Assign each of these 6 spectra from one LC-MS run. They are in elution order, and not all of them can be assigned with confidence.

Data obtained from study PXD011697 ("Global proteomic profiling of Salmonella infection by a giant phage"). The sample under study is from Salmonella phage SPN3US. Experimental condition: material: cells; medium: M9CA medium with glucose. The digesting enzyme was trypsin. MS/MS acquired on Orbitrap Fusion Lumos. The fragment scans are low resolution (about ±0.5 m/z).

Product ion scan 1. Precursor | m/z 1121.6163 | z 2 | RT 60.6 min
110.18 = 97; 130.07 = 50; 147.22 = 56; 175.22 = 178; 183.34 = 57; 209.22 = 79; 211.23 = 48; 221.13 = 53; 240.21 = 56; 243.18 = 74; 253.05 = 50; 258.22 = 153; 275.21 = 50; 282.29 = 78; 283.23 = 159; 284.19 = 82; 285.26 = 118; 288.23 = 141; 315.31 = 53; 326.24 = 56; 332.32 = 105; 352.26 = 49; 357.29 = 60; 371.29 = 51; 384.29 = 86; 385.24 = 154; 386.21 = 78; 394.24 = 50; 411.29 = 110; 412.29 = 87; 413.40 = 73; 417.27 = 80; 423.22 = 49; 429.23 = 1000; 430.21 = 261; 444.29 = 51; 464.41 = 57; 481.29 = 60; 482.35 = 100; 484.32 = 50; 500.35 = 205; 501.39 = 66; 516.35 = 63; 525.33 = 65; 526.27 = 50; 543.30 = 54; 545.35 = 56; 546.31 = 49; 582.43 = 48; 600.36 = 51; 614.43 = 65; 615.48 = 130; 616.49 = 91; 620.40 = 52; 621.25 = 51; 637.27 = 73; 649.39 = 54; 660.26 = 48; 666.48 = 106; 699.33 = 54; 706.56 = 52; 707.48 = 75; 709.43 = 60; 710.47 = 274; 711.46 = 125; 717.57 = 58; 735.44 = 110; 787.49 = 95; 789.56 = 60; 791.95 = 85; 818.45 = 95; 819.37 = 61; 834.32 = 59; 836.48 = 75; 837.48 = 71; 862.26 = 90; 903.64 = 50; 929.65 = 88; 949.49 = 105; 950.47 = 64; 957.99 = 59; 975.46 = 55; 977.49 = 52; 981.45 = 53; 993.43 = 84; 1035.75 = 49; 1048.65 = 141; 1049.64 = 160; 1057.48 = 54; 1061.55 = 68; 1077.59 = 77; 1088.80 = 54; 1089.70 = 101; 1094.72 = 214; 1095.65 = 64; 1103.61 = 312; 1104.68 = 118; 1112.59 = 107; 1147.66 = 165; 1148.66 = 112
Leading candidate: LGPQTTHTIVVPSAEPLAPGQK picked at isotope +1
Est. probability: 0.99
Other possibilities: none found
Monoisotopic mass: 2240.2165 Da
Annotation:
mz,ion
110.18,Imm-H
147.22,y1
240.21,a3
258.22,y2-NH3
275.21,y2
315.31,y3-NH3
332.32,y3
411.29,y4-H2O
429.23,y4
430.21,y4+i
482.35,y5-H2O
500.35,y5
501.39,y5+i
666.48,b13²⁺
707.48,a7
710.47,y7
711.46,y7+i
735.44,b7
818.45,b8-H2O
836.48,b8
949.49,b9
950.47,b9+i
1048.65,b10
1077.59,y11-NH3
1094.72,y11
1095.65,y11+i
1147.66,b11
1148.66,b11+i

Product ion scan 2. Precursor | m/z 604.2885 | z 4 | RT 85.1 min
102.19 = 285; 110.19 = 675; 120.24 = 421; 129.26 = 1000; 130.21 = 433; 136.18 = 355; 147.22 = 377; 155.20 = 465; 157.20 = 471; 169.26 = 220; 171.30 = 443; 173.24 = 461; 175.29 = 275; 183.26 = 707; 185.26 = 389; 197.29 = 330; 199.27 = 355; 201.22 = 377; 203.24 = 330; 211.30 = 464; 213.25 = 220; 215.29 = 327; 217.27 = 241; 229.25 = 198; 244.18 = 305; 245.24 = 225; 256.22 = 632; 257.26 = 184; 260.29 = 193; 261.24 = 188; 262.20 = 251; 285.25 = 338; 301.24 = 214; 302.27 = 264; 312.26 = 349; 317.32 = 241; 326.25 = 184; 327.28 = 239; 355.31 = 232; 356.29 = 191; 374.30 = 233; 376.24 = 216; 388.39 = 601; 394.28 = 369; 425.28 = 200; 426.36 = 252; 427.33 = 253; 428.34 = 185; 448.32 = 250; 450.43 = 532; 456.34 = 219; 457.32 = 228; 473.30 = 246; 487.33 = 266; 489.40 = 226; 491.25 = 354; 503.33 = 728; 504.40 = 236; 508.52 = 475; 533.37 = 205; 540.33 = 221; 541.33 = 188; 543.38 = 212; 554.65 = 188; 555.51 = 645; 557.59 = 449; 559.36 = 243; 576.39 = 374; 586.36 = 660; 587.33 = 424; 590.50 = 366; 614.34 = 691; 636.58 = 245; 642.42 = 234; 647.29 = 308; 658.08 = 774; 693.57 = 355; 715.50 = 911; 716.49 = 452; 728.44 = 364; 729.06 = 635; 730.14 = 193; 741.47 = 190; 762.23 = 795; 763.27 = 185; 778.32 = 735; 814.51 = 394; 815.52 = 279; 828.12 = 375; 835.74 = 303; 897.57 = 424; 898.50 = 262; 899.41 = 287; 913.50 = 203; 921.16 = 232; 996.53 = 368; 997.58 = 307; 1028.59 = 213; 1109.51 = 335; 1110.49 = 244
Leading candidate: EAEIMAVFHYIPLHDC(+57.02)PAGDK picked at isotope +1
Est. probability: 0.99
Other possibilities: none found
Monoisotopic mass: 2412.1242 Da
Annotation:
mz,ion
102.19,a1
110.19,Imm-H
120.24,Imm-F
136.18,Imm-Y
147.22,y1
173.24,a2
201.22,b2
262.20,y2
301.24,y3-H2O
302.27,a3 or y3-NH3
425.28,b4-H2O
487.33,y5
508.52,y13³⁺
555.51,y10²⁺
557.59,y14³⁺
590.50,y15³⁺
647.29,y6
693.57,y12²⁺
762.23,y7
763.27,y7+i
835.74,y14²⁺
899.41,y8
1028.59,b9
1109.51,y10
1110.49,y10+i

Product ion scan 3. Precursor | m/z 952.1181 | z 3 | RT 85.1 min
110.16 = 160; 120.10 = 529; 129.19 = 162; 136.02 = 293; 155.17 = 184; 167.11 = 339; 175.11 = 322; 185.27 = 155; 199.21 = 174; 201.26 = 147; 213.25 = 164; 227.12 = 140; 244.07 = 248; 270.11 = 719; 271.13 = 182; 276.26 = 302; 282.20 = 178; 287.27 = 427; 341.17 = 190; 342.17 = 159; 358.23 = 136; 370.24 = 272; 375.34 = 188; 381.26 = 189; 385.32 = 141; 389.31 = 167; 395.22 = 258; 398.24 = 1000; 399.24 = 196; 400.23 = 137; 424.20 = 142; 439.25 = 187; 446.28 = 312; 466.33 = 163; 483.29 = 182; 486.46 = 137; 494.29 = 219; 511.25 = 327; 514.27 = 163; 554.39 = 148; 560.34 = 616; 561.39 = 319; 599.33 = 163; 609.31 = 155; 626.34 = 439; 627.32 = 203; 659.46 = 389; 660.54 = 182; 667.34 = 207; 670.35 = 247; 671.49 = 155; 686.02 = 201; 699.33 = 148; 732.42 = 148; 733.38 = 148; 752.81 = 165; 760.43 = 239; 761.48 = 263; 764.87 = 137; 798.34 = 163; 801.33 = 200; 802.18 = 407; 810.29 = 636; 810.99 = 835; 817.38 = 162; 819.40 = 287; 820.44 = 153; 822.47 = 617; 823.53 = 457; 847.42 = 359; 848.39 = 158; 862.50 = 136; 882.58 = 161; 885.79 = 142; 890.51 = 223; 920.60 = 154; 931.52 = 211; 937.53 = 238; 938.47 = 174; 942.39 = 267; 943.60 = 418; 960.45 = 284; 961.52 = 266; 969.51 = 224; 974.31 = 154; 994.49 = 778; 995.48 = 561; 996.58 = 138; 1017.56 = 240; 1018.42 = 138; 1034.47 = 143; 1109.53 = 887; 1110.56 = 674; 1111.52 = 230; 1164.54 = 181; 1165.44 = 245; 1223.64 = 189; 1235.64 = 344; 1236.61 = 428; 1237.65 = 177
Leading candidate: FDGFVH(+57.02)SIGFAPGDQLDGDYVNAVTR
Est. probability: 0.65
Other possibilities: FD(+57.02)GFVHSIGFAPGDQLDGDYVNAVTR 0.05
Annotation (best match):
mz,ion
120.10,Imm-F
136.02,Imm-Y
175.11,y1
276.26,y2
358.23,y3-NH3
375.34,y3
424.20,b7²⁺
439.25,a4
446.28,y4
560.34,y5
659.46,y6
660.54,y6+i
752.81,b14²⁺ or y14-H2O²⁺
760.43,b6
810.29,y15²⁺
819.40,a7
822.47,y7
847.42,b7
848.39,b7+i
937.53,y8
938.47,y8+i
960.45,b8
994.49,y9
995.48,y9+i
1109.53,y10
1110.56,y10+i
1164.54,b10
1235.64,b11

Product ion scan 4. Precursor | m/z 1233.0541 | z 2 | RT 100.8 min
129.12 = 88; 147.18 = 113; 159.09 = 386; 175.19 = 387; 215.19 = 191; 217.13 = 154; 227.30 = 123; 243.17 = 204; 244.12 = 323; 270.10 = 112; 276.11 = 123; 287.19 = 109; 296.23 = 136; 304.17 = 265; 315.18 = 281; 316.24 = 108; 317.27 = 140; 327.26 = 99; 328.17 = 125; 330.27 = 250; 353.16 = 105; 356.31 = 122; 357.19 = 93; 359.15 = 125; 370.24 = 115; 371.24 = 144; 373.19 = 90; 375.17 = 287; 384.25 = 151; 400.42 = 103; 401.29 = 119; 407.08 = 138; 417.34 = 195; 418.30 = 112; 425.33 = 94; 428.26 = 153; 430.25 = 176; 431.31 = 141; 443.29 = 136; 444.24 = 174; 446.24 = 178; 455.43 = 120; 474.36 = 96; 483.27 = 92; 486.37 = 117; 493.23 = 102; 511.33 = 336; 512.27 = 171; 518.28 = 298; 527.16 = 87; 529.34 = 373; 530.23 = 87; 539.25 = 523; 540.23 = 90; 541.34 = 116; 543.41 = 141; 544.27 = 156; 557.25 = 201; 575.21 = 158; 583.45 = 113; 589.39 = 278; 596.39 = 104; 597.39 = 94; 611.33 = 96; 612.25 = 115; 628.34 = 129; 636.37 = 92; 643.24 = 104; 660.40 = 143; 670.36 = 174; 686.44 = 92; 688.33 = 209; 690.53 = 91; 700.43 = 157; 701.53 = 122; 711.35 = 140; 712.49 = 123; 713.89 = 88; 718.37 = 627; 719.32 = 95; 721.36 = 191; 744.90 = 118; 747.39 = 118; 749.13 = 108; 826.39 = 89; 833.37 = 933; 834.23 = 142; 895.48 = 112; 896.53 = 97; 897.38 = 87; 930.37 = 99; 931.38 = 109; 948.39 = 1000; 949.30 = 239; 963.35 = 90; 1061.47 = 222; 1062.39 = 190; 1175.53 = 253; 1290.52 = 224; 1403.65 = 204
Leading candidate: ELAGWMC(+57.02)DVLDNIN(+0.98)DEATIER
Est. probability: 0.98
Other possibilities: none found
Monoisotopic mass: 2464.0886 Da
Annotation:
mz,ion
159.09,Imm-W
175.19,y1
215.19,a2
243.17,b2
296.23,b3-H2O
304.17,y2
353.16,b4-H2O
371.24,b4
417.34,y3
518.28,y4
529.34,a5
539.25,b5-H2O
540.23,b5-H2O+i
557.25,b5
589.39,y5
660.40,a6
670.36,b6-H2O
688.33,b6
718.37,y6
719.32,y6+i
833.37,y7
834.23,y7+i
930.37,y8-H2O
931.38,y8-NH3
948.39,y8
949.30,y8+i
963.35,b8
1061.47,y9
1062.39,b9
1175.53,y10 or b10
1290.52,y11 or b11
1403.65,y12

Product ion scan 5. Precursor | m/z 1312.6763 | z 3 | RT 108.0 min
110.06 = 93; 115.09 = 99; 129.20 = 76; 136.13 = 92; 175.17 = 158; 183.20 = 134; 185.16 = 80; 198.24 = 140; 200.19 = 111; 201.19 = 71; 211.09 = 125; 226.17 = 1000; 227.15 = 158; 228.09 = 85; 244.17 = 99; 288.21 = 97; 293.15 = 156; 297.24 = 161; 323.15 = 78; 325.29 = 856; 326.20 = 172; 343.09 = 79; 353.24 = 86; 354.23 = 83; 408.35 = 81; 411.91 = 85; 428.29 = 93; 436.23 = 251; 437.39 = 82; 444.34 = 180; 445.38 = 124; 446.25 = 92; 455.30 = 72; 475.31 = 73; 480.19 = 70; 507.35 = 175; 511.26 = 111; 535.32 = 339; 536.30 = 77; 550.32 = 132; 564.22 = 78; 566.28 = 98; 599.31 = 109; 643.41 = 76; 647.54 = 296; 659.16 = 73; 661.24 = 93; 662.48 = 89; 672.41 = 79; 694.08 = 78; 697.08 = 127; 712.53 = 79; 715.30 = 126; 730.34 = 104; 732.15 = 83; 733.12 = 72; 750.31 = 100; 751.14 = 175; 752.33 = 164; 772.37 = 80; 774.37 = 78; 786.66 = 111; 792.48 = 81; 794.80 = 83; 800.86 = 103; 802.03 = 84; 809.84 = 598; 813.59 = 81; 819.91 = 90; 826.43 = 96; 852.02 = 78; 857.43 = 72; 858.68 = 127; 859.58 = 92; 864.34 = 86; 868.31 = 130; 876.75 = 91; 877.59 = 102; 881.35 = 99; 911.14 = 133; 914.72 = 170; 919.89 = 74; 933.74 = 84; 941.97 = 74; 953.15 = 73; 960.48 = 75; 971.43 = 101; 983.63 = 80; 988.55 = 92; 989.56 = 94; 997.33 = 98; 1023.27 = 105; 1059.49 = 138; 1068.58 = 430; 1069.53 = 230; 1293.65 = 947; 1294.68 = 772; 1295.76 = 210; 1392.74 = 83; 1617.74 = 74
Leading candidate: YEVTATHWAFTDGDGTLAGLPLPQVPQPNAATALAALR picked at isotope +2
Est. probability: 0.98
Other possibilities: none found
Monoisotopic mass: 3933.0061 Da
Annotation:
mz,ion
110.06,Imm-H
175.17,y1
288.21,y2
293.15,b2
475.31,b4-H2O
564.22,b5
647.54,y13²⁺
697.08,y14²⁺
715.30,y7
774.37,a7
809.84,y16²⁺
826.43,b15²⁺
857.43,y9
914.72,y18²⁺
960.48,a8
988.55,b19-H2O²⁺ or b8
997.33,b19²⁺
1059.49,b9
1068.58,y11
1069.53,y11+i
1293.65,y13
1294.68,y13+i
1392.74,y14

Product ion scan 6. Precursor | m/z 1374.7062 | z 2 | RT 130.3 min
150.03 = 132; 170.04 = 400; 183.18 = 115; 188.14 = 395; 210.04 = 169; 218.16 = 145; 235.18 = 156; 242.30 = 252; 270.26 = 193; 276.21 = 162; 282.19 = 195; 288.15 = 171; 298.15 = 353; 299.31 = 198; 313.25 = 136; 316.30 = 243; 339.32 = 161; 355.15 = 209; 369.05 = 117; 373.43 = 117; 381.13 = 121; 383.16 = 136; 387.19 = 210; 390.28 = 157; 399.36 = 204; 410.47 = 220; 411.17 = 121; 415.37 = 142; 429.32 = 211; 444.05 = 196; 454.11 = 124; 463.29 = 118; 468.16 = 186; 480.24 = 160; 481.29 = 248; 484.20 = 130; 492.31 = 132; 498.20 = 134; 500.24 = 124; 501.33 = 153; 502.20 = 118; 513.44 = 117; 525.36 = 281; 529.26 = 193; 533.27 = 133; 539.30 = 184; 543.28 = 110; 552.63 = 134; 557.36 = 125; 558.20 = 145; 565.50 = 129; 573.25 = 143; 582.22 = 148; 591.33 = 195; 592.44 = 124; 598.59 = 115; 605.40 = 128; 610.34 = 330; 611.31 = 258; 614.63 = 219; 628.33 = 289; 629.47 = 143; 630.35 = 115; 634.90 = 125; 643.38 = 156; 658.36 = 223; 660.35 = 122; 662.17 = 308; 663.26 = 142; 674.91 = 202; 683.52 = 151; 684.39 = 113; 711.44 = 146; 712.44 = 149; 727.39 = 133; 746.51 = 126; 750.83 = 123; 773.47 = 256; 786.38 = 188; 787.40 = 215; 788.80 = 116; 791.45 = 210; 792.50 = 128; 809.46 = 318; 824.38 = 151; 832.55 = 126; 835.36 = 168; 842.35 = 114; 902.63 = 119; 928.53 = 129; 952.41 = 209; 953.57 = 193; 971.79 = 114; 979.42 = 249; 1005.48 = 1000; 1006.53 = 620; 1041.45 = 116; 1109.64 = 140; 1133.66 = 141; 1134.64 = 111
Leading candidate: ESVLQAYPQIADWLQPVFASLDEK picked at isotope +1
Est. probability: 0.85
Other possibilities: none found
Monoisotopic mass: 2746.3854 Da
Annotation:
mz,ion
276.21,y2
288.15,a3
298.15,b3-H2O
316.30,b3
429.32,b4
539.30,b5-H2O
557.36,b5
591.33,y5
610.34,b6-H2O
628.33,b6
629.47,b6+i
773.47,b7-H2O
791.45,b7
792.50,b7+i
809.46,y7
1005.48,y9
1006.53,y9+i
1133.66,y10
1134.64,y10+i